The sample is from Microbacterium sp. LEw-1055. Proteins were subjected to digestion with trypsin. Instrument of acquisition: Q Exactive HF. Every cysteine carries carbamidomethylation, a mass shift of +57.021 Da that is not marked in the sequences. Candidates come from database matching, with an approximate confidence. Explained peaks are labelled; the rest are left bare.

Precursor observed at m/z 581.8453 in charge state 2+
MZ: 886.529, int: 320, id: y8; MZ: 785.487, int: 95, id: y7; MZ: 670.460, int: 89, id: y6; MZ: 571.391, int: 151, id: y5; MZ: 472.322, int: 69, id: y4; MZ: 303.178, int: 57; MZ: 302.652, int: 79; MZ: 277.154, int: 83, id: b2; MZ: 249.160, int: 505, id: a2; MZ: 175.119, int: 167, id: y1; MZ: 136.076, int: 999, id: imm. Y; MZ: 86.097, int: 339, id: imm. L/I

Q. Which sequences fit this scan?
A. YLTDVVALLR
Confidence in the match: 0.99
Next best: nothing close

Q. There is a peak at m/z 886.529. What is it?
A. The annotation at m/z 886.529 is y8, which stands for the last 8 residues (TDVVALLR), charge 1+.

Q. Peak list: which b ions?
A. b2.

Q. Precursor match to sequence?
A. The calculated m/z equals 581.8452; accordingly, the error equals +0.2 ppm.

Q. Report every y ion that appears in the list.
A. y1, y4, y5, y6, y7 and y8.